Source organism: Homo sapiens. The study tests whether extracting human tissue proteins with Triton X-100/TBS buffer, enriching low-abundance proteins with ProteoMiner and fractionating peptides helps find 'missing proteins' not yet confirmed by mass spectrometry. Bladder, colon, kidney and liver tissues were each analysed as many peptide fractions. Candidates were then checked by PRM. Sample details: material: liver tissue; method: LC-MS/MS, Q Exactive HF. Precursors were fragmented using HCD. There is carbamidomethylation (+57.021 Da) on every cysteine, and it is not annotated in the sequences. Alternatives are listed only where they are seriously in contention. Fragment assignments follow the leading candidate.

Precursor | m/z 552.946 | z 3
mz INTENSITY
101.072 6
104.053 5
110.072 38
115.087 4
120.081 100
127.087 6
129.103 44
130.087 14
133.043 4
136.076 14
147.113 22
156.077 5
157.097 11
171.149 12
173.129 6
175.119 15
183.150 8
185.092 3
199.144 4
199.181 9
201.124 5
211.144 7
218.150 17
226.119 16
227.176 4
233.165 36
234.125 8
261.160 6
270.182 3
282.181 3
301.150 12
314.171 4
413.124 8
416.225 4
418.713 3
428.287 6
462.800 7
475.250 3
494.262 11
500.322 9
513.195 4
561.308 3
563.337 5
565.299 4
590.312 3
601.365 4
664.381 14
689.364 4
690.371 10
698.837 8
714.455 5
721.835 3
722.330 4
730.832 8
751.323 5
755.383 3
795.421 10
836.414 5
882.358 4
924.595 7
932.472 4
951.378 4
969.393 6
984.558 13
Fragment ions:
mz,ion
147.113,y(1) +K
218.150,y(2) +A
428.287,y(4) +PL
984.558,y(9)
561.308,y(10) 2+ +H
698.837,y(12) 2+ +CD
755.383,y(13) 2+ +I
261.160,b(2) +FI
129.103,y(1)-H2O
130.087,y(1)-NH3
201.124,y(2)-NH3
233.165,a(2)
157.097,internal-SP-CO
183.150,internal-PL-CO
185.092,internal-SP
211.144,internal-PL
226.119,internal-PQ
282.181,internal-PLA
413.124,internal-CDH
101.072,imm. Q
104.053,imm. M
110.072,imm. H
120.081,imm. F
133.043,imm. C(cam)
Assignment: FICDHPQIMSPLAK
Posterior probability: 0.99
Mods: only the fixed ones; Organism: Homo sapiens; Observed mass: 1655.816 Da